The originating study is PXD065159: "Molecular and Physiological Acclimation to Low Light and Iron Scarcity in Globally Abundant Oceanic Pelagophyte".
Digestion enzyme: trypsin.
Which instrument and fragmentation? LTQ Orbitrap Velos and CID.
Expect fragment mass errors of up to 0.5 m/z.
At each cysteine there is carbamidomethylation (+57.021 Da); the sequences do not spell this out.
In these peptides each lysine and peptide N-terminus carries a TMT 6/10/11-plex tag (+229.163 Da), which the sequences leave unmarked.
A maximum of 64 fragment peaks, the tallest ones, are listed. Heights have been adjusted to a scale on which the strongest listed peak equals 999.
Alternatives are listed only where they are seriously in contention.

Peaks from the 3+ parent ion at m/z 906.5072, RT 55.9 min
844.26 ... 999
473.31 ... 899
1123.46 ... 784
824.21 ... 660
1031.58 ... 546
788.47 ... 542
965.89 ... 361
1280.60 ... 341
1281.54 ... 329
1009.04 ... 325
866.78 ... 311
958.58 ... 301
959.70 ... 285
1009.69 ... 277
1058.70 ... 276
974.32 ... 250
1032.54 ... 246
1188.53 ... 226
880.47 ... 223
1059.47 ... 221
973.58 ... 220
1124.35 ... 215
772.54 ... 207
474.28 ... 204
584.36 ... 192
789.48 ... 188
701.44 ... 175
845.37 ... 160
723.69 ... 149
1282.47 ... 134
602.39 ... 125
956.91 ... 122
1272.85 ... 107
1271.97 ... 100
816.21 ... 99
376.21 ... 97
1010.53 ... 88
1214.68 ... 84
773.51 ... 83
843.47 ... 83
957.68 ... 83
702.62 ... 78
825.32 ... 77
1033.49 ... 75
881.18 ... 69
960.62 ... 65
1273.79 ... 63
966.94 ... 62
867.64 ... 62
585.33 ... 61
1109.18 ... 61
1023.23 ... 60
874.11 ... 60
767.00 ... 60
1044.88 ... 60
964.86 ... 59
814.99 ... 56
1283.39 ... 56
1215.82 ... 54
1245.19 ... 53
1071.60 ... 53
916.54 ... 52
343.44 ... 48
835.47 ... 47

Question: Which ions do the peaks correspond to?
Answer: y1 +K 376.21, y2 +P 473.31, y3 +E 602.39, y4 +V 701.44, y5 +A 772.54, y6 +W 958.58, y9 +SNI 1272.85, y11(2+) +GK 844.26, y13(2+) +QD 965.89, y14(2+) +D 1023.23, y18(2+) 1188.53, b6 788.47, b7 +Q 916.54, b8 +D 1031.58, b10(2+) +GK 723.69, b11(2+) +S 767.00, b12(2+) +N 824.21, b13(2+) +I 880.47, b14(2+) +W 973.58, b15(2+) +A 1009.04, b16(2+) +V 1058.70, b17(2+) +E 1123.46, y3-18 584.36, y2 13C 474.28, y4 13C 702.62, y5 13C 773.51, b6 13C 789.48, b8 13C 1032.54, y9 13C 1273.79

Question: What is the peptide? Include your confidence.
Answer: {"LGSSVDQDGKSNIWAVEPK": 0.99}

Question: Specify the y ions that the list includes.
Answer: y1, y2, y3, y4, y5, y6, y9, y11, y13, y14 and y18.